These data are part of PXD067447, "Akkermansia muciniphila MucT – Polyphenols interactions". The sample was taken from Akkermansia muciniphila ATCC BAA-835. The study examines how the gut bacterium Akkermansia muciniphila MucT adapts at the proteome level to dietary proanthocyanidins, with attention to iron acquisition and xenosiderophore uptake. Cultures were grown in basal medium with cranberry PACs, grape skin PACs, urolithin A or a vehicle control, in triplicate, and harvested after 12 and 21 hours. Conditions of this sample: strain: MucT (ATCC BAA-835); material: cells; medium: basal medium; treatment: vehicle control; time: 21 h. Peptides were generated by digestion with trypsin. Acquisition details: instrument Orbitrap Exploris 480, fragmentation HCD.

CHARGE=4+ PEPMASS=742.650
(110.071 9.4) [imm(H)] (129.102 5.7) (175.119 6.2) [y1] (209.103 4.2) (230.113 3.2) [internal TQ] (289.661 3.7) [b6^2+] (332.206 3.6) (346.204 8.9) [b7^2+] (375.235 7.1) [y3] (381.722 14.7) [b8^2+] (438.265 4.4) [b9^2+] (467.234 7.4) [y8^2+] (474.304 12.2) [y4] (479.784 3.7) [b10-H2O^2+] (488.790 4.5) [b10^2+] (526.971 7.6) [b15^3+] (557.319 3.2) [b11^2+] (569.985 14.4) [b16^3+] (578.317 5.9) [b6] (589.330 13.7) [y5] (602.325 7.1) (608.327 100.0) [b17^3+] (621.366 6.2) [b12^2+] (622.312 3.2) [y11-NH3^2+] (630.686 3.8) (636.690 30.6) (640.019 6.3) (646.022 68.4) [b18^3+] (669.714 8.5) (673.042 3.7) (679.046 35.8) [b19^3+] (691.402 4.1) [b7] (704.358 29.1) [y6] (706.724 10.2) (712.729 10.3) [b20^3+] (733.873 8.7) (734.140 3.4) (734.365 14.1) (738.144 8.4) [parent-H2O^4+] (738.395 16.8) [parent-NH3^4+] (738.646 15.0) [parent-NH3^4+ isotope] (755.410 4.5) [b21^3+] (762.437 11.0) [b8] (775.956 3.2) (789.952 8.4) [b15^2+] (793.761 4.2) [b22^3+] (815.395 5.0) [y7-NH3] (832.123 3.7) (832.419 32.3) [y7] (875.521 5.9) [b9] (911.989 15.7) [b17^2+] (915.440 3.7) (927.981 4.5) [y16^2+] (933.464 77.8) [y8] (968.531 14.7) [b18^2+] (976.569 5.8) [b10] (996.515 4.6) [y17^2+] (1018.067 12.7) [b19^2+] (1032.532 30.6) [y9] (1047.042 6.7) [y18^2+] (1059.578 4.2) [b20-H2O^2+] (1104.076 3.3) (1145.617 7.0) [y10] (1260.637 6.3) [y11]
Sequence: RVHGGALALTHKSLHEDIVTQDDVSIR (confidence 0.99)
Mods: none
Elemental formula: C127H211N41O41
Intensity explained: 85%
Cleavages seen: 18 of 26
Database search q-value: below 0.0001
Source protein: Transcriptional regulator, DeoR family (Amuc_0468, B2UNT6)
Measured neutral mass: 2966.571 Da